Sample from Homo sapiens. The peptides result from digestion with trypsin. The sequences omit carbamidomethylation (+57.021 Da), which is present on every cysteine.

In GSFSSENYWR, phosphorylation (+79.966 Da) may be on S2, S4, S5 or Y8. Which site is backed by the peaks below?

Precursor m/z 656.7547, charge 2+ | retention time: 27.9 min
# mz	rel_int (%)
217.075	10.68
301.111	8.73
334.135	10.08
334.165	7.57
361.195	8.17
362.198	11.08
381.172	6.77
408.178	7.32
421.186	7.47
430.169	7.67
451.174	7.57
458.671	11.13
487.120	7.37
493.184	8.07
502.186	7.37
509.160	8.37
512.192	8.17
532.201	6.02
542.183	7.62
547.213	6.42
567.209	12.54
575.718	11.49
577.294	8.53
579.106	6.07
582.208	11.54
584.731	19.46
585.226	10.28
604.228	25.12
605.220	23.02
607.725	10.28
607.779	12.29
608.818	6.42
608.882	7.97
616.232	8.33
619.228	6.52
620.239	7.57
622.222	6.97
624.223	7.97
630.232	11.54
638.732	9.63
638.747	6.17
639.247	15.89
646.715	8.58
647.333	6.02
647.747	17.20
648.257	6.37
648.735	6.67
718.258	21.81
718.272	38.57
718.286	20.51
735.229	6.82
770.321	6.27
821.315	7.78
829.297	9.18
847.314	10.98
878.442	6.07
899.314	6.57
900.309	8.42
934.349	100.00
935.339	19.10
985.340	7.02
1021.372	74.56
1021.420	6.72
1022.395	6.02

y3 at 604.228, y4 at 718.272 and y5 at 847.314 will fit Y8 but will not fit S5. Modification at Y8 explains y3 at 604.228, y4 at 718.272 and y6 at 934.349; modification at S4 does not. Ion evidence (y4 at 718.272, y6 at 934.349 and y7 at 1021.372) fits Y8, not S2. Site assignment: Y8 (GSFSSENY(+79.97)WR).

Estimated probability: 99%
Ion assignments:
ion	m/z
y2	361.195
y6-H2O++	458.671
internal-ENY(+79.97)	487.120
y7-H2O++	502.186
y8-H2O++	575.718
y8++	584.731
y3	604.228
y9-H2O++	619.228
parent-H2O++	647.747
y4	718.272
y5-H2O	829.297
y5	847.314
y6	934.349
y7	1021.372